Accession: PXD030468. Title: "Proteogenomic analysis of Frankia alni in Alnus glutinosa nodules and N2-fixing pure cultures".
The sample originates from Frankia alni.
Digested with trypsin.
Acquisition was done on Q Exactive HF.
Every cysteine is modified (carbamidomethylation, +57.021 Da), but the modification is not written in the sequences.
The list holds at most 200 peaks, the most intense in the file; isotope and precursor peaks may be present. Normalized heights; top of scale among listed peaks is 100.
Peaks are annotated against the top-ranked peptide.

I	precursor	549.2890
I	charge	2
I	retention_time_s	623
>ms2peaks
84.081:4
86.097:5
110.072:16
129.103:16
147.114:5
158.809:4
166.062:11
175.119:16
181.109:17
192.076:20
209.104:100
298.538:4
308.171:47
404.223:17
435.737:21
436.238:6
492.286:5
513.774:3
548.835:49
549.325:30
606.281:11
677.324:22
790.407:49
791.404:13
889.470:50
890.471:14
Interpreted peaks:
* 209.104 = b2
* 889.470 = y9
* 790.407 = y8
* 308.171 = b3
* 677.324 = y7
* 404.223 = y4
* 181.109 = a2
* 175.119 = y1
* 110.072 = immonium H
* 890.471 = y9 isotope
* 791.404 = y8 isotope
* 606.281 = y6
* 86.097 = immonium L/I
* 492.286 = b5
* 513.774 = y10^2
Likeliest peptide: AHVLASDGTAR
Confidence: confident, 99%
Monoisotopic mass: 1096.5625 Da | Precursor mass error: +0.8 ppm | Explained intensity: 69% | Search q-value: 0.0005 | Organism: Frankia alni | Measured neutral mass: 1096.563 Da